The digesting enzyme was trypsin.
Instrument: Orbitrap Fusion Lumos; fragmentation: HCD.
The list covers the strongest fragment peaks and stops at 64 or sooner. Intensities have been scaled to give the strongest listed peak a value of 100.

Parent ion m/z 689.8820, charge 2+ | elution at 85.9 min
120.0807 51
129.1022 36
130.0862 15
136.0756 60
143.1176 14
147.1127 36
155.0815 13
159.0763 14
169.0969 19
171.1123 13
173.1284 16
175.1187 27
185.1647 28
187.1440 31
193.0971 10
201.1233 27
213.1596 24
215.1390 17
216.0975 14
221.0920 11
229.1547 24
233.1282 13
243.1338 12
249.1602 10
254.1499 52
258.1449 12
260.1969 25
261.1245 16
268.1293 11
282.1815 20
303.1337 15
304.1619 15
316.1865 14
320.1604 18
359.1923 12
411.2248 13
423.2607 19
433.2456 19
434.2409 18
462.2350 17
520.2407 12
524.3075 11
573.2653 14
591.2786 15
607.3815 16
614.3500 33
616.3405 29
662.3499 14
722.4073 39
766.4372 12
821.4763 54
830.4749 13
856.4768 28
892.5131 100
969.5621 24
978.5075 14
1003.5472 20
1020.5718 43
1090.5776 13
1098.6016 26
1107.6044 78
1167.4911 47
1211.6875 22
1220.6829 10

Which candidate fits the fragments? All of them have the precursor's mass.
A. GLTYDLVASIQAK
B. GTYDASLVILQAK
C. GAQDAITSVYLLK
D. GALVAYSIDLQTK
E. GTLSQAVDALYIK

Answer: E

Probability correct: 99%
Matched peaks: y1-H2O at 129.1022, y1-NH3 at 130.0862, immonium Y at 136.0756, y1 at 147.1127, b2 at 159.0763, b3-H2O at 254.1499, y2 at 260.1969, b4 at 359.1923, y3 at 423.2607, y5 at 607.3815, y6 at 722.4073, y7 at 821.4763, y8 at 892.5131, y9-NH3 at 1003.5472, y9 at 1020.5718, y10-NH3 at 1090.5776, y10 at 1107.6044, y11 at 1220.6829